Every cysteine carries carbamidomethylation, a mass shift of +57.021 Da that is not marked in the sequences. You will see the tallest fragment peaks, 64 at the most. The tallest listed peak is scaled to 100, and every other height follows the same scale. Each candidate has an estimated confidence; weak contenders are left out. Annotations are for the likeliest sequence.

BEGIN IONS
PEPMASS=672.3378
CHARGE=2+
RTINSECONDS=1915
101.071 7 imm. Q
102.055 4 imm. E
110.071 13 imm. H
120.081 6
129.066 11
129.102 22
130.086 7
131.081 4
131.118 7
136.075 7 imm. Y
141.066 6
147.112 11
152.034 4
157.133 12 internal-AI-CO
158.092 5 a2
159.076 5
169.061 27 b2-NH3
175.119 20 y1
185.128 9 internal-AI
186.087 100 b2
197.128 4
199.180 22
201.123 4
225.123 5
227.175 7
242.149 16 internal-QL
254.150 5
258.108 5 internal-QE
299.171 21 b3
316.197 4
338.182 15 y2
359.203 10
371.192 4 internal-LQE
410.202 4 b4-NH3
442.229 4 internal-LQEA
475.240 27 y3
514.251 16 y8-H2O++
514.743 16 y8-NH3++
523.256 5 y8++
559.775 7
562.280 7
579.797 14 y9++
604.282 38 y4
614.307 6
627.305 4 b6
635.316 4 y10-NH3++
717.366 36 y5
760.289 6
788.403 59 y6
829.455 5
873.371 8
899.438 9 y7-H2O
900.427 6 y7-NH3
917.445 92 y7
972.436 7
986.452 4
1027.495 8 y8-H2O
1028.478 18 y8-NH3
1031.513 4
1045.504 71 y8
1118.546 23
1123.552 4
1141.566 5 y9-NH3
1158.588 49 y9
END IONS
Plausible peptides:
1. GQLQEAIEHYR | 99%
PTMs: none
Monoisotopic mass: 1342.6630 Da
Cleavages seen: 9 of 10
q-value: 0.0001
Residues whose order the peaks leave open: G1-Q2
Probably mixed in: LISSDGHEFIVK/2 at m/z 672.86, with y1 147.112, b2 227.175, y7 829.455, b9 986.452, y9 1031.513, y10 1118.546

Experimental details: The sample derives from Homo sapiens. Recorded for this sample: material: right atrium biopsy; clinical group: mitral valve regurgitation; fraction: 4. Protein digestion was performed with trypsin. Spectra from Q Exactive, fragmentation method HCD.